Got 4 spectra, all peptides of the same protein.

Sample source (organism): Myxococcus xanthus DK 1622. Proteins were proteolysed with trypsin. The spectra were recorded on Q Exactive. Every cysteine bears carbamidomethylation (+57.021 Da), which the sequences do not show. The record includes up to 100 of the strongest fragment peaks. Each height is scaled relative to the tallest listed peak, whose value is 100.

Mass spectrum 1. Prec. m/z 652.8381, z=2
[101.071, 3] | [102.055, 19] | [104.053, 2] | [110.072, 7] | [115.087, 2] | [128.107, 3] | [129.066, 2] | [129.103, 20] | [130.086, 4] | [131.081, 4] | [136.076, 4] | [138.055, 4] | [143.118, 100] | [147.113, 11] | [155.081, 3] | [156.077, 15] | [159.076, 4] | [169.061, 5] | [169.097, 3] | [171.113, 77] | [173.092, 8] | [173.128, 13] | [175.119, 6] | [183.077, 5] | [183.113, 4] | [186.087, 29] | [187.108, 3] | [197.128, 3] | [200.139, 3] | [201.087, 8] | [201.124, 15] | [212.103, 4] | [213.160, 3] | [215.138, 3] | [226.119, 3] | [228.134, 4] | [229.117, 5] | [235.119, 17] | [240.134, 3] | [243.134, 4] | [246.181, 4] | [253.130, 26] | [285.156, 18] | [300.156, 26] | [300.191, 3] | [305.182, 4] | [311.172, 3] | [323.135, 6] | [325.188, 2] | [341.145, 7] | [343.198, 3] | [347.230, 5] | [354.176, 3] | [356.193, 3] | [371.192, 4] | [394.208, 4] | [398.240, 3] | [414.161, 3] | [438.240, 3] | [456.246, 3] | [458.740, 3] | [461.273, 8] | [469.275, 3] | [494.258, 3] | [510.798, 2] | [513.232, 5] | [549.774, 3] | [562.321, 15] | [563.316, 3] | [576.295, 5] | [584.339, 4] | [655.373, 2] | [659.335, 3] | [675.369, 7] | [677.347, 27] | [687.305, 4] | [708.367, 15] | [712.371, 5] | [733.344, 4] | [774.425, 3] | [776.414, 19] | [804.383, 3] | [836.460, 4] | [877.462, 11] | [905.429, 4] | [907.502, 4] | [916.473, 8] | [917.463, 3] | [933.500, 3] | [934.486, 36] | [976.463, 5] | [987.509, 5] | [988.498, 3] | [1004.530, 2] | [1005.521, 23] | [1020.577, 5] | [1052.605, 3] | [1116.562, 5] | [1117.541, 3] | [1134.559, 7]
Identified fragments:
mz,ion
147.113,y1
246.181,y2
347.230,y3
461.273,y4
562.321,y5
677.347,y6
776.414,y7
877.462,y8
934.486,y9
1005.521,y10
1134.559,y11
171.113,b2
300.156,b3
371.192,b4
129.103,y1-H2O
130.086,y1-NH3
659.335,y6-H2O
916.473,y9-H2O
917.463,y9-NH3
458.740,y9-H2O++
987.509,y10-H2O
988.498,y10-NH3
494.258,y10-H2O++
1116.562,y11-H2O
1117.541,y11-NH3
143.118,a2
343.198,a4
101.071,internal-AG-CO
129.066,internal-AG
131.081,internal-GT-CO
159.076,internal-GT
173.092,internal-EA-CO
173.128,internal-TV-CO
183.077,internal-EA-H2O
183.113,internal-TV-H2O
201.087,internal-EA
201.124,internal-TV
215.138,internal-LE-CO
243.134,internal-LE
102.055,immonium E
Suggested sequence: GLEAGTVN(+0.98)TNTVK
Posterior probability: 99%

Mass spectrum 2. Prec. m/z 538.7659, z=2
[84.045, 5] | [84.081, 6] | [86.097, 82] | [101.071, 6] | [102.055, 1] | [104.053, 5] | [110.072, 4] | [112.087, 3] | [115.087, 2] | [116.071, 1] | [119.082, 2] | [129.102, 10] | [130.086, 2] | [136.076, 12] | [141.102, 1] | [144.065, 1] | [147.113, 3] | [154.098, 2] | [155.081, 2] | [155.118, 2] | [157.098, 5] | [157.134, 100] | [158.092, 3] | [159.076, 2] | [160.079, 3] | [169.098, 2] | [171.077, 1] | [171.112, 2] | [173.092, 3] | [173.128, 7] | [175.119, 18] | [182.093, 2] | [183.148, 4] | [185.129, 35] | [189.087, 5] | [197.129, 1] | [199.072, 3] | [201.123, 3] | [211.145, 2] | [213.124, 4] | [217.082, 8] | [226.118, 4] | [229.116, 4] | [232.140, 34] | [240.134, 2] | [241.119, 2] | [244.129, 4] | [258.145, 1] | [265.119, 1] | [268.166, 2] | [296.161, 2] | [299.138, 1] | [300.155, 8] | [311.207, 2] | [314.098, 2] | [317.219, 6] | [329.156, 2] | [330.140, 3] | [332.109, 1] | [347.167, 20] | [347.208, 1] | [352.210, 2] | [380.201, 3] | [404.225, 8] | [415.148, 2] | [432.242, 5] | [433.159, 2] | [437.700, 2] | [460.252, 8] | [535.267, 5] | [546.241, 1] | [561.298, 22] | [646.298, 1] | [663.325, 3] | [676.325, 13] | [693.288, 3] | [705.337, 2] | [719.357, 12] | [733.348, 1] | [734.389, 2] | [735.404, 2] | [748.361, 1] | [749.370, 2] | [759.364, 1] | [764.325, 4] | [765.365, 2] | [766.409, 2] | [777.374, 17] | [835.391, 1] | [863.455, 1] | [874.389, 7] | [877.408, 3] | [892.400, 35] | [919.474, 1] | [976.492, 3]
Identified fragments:
mz,ion
175.119,y1
232.140,y2
347.167,y3
460.252,y4
561.298,y5
676.325,y6
777.374,y7
892.400,y8
185.129,b2
300.155,b3
158.092,y1-NH3
329.156,y3-H2O
330.140,y3-NH3
759.364,y7-H2O
874.389,y8-H2O
437.700,y8-H2O++
157.134,a2
189.087,internal-DT-CO
199.072,internal-DT-H2O
217.082,internal-DT
314.098,internal-DTD-H2O
332.109,internal-DTD
433.159,internal-DTDT
86.097,immonium L/I
112.087,immonium R-NH3
Suggested sequence: ALDTDTLN(+0.98)GR
Posterior probability: 99%

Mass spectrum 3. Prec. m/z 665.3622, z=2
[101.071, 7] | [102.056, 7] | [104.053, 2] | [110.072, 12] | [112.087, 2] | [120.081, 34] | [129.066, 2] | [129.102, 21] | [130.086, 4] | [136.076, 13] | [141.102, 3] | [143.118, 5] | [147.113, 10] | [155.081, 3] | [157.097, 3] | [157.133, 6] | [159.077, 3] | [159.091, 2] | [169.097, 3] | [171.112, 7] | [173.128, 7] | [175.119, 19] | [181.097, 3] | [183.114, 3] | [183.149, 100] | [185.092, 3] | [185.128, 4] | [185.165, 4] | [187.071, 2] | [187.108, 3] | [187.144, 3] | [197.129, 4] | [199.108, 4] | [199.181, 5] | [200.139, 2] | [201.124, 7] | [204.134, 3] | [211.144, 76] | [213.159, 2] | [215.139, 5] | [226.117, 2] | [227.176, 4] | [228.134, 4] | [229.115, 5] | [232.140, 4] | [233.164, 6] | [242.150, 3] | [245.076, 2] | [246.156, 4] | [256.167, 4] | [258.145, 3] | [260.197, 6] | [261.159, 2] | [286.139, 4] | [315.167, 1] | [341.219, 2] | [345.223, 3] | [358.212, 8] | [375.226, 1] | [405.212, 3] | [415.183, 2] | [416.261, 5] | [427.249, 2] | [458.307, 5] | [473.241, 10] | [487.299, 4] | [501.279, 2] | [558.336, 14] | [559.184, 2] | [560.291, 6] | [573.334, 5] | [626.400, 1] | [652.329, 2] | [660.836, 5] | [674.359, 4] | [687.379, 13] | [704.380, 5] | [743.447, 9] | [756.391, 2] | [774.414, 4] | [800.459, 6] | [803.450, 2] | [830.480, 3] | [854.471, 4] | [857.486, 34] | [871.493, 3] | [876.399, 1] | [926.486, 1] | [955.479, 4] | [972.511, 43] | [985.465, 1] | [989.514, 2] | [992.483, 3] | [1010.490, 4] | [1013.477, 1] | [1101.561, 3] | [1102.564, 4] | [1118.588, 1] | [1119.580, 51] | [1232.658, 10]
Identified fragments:
mz,ion
175.119,y1
246.156,y2
416.261,y4
487.299,y5
558.336,y6
687.379,y7
800.459,y8
857.486,y9
972.511,y10
1119.580,y11
560.291,y11++
1232.658,y12
211.144,b2
358.212,b3
473.241,b4
955.479,y10-NH3
1101.561,y11-H2O
183.149,a2
101.071,internal-AG-CO
129.066,internal-AG
143.118,internal-GL-CO
157.133,internal-IA-CO
171.112,internal-GL
185.128,internal-IA
233.164,internal-LF-CO
242.150,internal-AGI
261.159,internal-LF
286.139,internal-DGL
415.183,internal-DGLE
102.056,immonium E
112.087,immonium R-NH3
120.081,immonium F
Suggested sequence: PLFDGLEAAGIAR
Posterior probability: 99%

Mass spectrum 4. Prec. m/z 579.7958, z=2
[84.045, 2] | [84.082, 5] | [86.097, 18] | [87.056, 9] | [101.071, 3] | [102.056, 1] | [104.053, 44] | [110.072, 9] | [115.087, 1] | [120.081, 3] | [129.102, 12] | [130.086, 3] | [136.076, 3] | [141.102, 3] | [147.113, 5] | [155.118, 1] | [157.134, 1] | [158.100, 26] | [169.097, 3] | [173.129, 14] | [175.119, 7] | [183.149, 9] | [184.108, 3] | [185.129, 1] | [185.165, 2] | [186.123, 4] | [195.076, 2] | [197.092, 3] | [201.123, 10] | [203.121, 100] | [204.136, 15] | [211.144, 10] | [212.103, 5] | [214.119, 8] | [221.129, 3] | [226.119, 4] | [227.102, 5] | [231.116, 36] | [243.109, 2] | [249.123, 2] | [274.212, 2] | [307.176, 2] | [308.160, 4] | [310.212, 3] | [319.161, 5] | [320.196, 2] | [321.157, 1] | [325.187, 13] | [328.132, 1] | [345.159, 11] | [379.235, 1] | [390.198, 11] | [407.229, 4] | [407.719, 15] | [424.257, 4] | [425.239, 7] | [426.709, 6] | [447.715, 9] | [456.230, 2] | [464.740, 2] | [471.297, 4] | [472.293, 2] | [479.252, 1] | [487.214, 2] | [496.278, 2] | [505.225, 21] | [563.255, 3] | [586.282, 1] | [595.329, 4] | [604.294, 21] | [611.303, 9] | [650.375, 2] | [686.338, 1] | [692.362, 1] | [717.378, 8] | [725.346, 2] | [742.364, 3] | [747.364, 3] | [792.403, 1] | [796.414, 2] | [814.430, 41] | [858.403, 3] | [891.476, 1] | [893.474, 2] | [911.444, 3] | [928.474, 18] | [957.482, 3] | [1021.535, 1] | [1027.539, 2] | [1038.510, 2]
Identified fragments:
mz,ion
147.113,y1
204.136,y2
319.161,y3
390.198,y4
505.225,y5
604.294,y6
717.378,y7
814.430,y8
407.719,y8++
928.474,y9
464.740,y9++
1027.539,y10
231.116,b2
345.159,b3
129.102,y1-H2O
130.086,y1-NH3
186.123,y2-H2O
487.214,y5-H2O
586.282,y6-H2O
796.414,y8-H2O
911.444,y9-NH3
456.230,y9-NH3++
328.132,b3-NH3
203.121,a2
183.149,internal-PL-CO
184.108,internal-NP-CO
211.144,internal-PL
212.103,internal-NP
214.119,internal-VN
310.212,internal-PLV
325.187,internal-NPL
424.257,internal-VNPL
425.239,internal-PLVD
496.278,internal-PLVDA
611.303,internal-PLVDAN(+0.98)
84.082,immonium K-NH3
86.097,immonium L/I
87.056,immonium N
104.053,immonium M
Suggested sequence: MVNPLVDAN(+0.98)GK
Posterior probability: 99%

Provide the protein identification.
Lipoprotein (MXAN_7039, Q1CWS1).

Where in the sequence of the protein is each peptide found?
GLEAGTVNTNTVK (118-130), MVNPLVDANGK (460-470), PLFDGLEAAGIAR (493-505), ALDTDTLNGR (791-800).

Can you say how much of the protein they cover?
47 of 1015 residues covered (5%).